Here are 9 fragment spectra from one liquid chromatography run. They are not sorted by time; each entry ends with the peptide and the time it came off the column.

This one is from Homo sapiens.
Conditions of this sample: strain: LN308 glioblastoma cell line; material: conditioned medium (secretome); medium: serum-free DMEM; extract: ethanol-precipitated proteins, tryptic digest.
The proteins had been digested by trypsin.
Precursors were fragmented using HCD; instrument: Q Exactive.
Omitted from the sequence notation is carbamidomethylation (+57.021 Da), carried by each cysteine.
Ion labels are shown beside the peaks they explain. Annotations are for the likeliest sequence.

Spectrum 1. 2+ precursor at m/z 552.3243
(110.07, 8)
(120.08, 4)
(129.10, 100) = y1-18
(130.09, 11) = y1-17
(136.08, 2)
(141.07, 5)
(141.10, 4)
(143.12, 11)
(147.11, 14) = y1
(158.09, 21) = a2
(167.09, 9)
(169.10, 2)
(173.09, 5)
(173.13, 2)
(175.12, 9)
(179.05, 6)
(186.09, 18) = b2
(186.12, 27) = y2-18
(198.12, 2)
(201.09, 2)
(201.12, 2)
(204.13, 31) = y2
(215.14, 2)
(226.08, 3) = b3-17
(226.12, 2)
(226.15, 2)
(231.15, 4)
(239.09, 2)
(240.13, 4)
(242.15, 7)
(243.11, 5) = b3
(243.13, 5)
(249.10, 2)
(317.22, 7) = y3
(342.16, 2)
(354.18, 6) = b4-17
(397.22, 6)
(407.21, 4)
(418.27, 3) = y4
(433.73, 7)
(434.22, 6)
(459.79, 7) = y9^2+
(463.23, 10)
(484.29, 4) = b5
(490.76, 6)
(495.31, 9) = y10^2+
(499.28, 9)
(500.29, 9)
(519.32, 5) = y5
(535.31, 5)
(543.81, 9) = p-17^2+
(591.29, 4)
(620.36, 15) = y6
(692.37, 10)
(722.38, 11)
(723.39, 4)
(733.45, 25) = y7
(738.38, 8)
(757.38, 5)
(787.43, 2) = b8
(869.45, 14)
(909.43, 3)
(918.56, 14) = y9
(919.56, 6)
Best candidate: NAGKLTTTIGK
Estimated confidence: 99%
Recorded at 15.0 min

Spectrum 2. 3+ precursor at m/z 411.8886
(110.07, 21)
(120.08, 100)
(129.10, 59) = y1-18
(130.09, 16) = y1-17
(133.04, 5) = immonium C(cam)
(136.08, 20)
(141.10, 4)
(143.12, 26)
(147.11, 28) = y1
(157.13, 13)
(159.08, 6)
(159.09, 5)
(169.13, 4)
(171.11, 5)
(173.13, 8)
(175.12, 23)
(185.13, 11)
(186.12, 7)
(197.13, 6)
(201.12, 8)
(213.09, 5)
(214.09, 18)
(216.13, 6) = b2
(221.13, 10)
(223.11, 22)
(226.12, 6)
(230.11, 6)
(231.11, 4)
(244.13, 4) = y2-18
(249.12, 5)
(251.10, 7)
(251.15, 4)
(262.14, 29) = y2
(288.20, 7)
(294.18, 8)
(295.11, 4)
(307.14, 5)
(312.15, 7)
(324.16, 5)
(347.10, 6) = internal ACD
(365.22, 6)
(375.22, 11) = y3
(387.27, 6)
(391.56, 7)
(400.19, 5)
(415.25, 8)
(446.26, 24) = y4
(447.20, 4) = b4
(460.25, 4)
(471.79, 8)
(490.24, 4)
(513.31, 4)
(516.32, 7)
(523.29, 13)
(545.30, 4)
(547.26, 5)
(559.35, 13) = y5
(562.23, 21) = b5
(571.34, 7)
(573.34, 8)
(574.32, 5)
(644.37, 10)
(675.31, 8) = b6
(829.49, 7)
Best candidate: SKACDILAIDK
Estimated confidence: 99%
Recorded at 39.7 min

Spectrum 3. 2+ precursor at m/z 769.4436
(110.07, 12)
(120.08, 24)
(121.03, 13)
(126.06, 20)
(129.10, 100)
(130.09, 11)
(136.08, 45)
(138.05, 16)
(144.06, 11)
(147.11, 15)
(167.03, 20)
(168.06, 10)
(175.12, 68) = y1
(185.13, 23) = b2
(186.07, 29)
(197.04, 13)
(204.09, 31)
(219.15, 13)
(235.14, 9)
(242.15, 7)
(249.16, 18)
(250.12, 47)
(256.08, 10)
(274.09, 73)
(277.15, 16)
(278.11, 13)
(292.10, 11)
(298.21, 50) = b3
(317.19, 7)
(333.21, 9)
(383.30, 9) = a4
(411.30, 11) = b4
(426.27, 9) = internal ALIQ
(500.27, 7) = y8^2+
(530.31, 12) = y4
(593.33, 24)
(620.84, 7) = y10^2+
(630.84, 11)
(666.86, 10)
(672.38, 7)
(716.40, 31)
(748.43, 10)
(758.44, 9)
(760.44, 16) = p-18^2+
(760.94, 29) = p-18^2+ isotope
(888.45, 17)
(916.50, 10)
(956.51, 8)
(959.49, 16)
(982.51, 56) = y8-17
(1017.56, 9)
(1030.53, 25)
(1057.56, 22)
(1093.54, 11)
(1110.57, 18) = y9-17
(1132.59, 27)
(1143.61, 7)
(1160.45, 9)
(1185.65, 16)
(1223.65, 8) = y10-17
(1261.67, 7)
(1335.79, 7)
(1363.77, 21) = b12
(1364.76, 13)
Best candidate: LALIQPSREQVQR
Estimated confidence: 99%
Recorded at 40.3 min

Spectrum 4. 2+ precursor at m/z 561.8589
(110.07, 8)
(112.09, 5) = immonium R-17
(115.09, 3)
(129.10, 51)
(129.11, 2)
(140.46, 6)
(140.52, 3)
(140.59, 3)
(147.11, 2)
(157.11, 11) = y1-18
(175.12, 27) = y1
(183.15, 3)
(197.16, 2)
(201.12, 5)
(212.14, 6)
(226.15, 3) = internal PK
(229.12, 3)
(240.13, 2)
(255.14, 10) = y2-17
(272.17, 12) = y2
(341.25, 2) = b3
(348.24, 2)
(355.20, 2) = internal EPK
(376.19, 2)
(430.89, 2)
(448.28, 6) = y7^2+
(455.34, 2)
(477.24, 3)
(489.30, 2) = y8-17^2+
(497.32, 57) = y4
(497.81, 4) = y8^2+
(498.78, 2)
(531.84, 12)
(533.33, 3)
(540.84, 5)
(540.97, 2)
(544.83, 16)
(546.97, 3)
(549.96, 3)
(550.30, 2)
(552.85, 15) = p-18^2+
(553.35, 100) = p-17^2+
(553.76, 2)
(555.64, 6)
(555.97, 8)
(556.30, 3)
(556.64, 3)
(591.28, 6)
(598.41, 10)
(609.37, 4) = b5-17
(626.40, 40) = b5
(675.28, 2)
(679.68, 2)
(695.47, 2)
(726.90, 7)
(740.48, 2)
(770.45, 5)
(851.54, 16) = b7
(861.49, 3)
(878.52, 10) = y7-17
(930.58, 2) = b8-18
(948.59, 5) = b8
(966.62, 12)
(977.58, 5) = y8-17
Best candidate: KVIREPKPR
Estimated confidence: 99%
Recorded at 2.6 min

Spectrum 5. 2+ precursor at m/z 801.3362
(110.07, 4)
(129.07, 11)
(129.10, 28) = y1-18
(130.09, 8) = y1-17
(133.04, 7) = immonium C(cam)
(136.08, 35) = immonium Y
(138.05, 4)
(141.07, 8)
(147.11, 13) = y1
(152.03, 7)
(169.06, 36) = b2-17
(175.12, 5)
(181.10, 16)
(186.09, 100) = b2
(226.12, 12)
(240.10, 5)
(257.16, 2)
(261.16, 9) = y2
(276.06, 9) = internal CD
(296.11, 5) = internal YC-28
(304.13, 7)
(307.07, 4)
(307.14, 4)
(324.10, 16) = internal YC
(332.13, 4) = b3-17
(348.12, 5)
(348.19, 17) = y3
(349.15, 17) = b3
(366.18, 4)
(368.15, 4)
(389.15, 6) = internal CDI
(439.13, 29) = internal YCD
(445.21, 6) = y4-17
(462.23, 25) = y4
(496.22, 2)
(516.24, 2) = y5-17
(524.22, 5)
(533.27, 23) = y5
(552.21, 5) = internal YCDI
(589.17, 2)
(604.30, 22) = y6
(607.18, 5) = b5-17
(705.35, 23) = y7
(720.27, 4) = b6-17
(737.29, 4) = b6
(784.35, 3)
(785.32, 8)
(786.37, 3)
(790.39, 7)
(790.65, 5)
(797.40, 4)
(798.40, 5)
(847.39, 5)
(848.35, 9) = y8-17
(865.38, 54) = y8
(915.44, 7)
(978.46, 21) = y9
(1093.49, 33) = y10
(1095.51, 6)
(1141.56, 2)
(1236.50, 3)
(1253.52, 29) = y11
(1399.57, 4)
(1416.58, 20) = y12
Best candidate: GQYCDICTAANSNK
Estimated confidence: 99%
Recorded at 27.9 min

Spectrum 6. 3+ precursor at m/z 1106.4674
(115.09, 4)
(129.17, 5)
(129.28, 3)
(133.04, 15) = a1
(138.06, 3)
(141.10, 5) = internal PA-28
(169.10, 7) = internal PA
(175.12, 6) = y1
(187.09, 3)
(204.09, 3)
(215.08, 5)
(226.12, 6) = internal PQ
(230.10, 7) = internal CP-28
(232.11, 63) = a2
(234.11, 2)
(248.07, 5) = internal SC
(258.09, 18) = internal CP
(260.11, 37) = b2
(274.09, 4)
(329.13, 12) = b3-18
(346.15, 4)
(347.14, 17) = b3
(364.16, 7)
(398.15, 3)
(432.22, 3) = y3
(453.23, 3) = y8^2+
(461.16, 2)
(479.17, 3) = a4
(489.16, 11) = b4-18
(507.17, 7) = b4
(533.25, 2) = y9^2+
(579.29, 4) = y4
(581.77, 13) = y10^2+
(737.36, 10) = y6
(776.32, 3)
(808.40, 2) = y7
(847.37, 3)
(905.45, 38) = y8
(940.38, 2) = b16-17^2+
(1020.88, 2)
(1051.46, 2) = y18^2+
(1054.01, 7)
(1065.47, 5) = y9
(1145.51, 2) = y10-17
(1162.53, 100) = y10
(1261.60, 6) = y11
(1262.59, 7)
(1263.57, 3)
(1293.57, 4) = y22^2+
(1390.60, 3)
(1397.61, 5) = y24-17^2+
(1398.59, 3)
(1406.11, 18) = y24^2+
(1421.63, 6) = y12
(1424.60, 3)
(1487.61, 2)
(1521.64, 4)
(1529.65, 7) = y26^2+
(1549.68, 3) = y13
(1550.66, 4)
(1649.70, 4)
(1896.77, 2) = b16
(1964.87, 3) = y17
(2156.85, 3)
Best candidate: CVSCPQGTYYHGQTEQCVPCPAGTFQER
Estimated confidence: 99%
Recorded at 57.7 min

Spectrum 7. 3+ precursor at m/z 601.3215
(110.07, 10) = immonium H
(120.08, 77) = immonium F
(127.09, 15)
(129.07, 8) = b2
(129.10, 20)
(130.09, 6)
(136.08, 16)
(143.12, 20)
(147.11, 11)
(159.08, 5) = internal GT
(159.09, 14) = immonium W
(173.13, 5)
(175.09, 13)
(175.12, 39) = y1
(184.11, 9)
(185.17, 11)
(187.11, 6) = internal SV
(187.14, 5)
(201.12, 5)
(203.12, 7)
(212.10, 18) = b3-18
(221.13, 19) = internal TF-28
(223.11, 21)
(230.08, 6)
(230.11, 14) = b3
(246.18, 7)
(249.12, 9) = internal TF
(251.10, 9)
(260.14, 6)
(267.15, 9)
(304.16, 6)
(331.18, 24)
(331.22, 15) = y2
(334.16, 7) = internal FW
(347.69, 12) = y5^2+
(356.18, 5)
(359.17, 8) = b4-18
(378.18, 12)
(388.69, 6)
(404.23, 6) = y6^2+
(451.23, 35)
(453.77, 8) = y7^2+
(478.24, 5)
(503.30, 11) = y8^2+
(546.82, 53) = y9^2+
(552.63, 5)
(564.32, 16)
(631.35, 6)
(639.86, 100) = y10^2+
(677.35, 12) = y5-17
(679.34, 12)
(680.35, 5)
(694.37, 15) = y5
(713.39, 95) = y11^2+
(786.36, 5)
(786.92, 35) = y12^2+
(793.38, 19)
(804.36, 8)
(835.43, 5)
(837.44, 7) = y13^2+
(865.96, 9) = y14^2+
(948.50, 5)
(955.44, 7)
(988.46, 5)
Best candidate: AGTFFWSVVIPHERR
Estimated confidence: 99%
Recorded at 81.7 min

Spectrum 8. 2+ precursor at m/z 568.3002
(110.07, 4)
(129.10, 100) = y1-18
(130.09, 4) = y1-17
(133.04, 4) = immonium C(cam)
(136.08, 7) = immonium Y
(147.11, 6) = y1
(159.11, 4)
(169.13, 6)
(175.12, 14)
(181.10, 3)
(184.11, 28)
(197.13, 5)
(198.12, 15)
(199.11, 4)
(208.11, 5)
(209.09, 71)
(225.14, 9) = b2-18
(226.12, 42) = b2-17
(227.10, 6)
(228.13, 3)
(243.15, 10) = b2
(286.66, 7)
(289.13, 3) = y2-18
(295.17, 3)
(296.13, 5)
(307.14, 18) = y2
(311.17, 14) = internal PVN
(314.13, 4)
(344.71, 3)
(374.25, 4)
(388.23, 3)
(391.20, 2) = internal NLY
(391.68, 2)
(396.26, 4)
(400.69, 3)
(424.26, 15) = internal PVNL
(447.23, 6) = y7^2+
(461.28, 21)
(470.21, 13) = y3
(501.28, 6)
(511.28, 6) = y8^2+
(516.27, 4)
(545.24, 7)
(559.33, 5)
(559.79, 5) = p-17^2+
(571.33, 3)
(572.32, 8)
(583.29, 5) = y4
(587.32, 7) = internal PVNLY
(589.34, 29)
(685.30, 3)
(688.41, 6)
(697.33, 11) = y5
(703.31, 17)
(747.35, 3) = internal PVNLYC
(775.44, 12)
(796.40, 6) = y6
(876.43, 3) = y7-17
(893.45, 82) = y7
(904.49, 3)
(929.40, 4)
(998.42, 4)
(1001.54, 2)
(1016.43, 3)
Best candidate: NKPVNLYCK
Estimated confidence: 99%
Recorded at 13.7 min

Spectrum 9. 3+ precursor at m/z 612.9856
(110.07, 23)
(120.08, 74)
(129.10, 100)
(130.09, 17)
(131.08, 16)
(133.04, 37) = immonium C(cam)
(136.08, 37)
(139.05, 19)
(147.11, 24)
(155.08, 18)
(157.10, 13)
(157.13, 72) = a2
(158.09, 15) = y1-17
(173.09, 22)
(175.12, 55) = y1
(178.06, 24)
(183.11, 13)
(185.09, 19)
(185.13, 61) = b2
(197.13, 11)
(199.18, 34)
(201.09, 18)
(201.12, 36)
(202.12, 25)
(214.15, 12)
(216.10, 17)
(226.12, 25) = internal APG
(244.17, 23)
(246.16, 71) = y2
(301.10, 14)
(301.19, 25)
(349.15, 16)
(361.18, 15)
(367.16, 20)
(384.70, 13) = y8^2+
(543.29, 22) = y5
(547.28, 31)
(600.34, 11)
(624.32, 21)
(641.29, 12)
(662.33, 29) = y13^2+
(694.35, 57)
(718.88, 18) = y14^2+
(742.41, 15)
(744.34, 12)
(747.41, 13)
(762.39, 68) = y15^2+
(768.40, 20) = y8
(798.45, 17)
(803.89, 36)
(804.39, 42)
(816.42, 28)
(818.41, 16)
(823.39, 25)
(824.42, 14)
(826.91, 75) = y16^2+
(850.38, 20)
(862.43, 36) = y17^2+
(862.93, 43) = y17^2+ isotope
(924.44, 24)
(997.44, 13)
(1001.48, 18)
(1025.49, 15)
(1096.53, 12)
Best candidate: LAESLARPCAPGAPAEAR
Estimated confidence: 99%
Recorded at 42.3 min